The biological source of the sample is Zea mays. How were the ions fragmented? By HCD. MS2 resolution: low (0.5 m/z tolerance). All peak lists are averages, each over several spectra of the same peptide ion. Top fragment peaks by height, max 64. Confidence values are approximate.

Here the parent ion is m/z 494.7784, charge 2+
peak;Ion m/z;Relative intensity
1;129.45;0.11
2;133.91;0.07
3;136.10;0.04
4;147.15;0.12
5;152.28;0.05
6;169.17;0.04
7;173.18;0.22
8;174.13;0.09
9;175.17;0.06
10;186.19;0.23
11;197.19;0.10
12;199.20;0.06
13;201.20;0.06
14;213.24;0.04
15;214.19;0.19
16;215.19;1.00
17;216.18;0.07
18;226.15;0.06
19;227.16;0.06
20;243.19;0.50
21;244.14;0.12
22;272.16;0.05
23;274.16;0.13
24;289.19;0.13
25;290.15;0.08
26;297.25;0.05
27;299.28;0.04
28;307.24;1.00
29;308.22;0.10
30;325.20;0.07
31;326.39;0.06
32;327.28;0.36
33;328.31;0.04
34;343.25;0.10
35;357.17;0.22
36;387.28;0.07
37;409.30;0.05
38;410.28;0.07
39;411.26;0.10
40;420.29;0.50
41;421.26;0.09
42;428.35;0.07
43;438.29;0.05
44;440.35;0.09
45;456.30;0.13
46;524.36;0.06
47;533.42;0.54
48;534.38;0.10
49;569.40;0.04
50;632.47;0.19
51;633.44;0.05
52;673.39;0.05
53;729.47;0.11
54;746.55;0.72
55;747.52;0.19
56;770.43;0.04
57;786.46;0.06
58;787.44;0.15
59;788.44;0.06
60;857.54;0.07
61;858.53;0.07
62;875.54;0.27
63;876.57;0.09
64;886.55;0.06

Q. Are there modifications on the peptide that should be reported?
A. Yes, this peptide has carbamidomethylation on C7.

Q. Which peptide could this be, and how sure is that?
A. LENVLIC(cam)K (0.99)

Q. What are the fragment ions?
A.
m/z 147.15: y1
m/z 215.19: a2
m/z 243.19: b2
m/z 289.19: y2-H2O
m/z 307.24: y2
m/z 357.17: b3
m/z 420.29: y3
m/z 421.26: y3 13C
m/z 428.35: a4
m/z 456.30: b4
m/z 533.42: y4
m/z 534.38: y4 13C
m/z 569.40: b5
m/z 632.47: y5
m/z 633.44: y5 13C
m/z 729.47: y6-NH3
m/z 746.55: y6
m/z 747.52: y6 13C
m/z 857.54: y7-H2O
m/z 875.54: y7
m/z 876.57: y7 13C

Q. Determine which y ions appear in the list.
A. y1, y2, y3, y4, y5, y6 and y7.

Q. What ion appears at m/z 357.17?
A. m/z 357.17 is due to b3, that is, the first 3 residues (LEN), charge 1+.

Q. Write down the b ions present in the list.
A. b2, b3, b4 and b5.